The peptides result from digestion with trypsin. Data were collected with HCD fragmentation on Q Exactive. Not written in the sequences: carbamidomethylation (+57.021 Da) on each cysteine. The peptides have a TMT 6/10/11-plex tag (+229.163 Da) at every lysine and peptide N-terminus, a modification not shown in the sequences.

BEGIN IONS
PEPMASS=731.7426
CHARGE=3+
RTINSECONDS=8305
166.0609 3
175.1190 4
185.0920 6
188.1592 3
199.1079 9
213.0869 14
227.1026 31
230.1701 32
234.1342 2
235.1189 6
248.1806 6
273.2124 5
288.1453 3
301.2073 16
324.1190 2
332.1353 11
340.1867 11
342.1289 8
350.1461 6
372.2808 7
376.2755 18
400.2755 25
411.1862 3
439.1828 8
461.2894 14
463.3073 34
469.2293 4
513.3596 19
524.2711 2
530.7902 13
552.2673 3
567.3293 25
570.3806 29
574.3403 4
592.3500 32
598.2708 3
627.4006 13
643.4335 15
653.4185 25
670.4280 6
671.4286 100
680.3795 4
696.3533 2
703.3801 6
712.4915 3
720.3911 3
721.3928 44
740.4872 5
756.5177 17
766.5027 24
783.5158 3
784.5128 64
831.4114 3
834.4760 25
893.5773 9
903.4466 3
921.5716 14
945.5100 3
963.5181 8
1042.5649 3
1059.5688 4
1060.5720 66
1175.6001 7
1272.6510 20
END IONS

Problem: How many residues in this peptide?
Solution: The peptide has 16 residues.

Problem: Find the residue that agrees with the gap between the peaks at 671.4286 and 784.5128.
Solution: A residue mass of 113.0841, that of leucine or isoleucine (L/I), matches the observed gap of 113.0842.

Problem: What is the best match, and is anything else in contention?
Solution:
  AVLGTIHPDPEIEESK	99%

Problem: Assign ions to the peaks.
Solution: 185.0920 int(PD-CO); 199.1079 int(PE-CO); 213.0869 int(PD); 227.1026 int(PE); 230.1701 tag ion; 235.1189 int(HP); 273.2124 a1; 301.2073 b1; 324.1190 int(DPE-H2O); 340.1867 int(PEI); 342.1289 int(DPE); 350.1461 int(HPD); 372.2808 a2; 376.2755 y1; 400.2755 b2; 439.1828 int(PDPE); 461.2894 b7 2+; 463.3073 y2; 469.2293 int(PEIE); 513.3596 b3; 530.7902 y7 2+; 552.2673 int(PDPEI); 567.3293 b9 2+; 570.3806 b4; 574.3403 y3-H2O; 592.3500 y3; 598.2708 int(PEIEE); 643.4335 a5; 653.4185 b5-H2O; 671.4286 b5; 680.3795 b11 2+; 696.3533 y10-H2O 2+; 703.3801 y4-H2O; 721.3928 y4; 756.5177 a6; 766.5027 b6-H2O; 784.5128 b6; 834.4760 y5; 893.5773 a7; 921.5716 b7; 945.5100 y6-H2O; 963.5181 y6; 1042.5649 y7-H2O; 1060.5720 y7; 1175.6001 y8; 1272.6510 y9

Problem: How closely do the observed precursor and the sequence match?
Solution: Error in ppm: -1.6 (calculated m/z 731.7438).

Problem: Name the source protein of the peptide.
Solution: Transport and Golgi organization protein 1 homolog (MIA3, Q5JRA6), residues 764 to 779.

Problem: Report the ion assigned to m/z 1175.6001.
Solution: The identity of the m/z 1175.6001 peak is y8: the last 8 residues (DPEIEESK), charge 1+.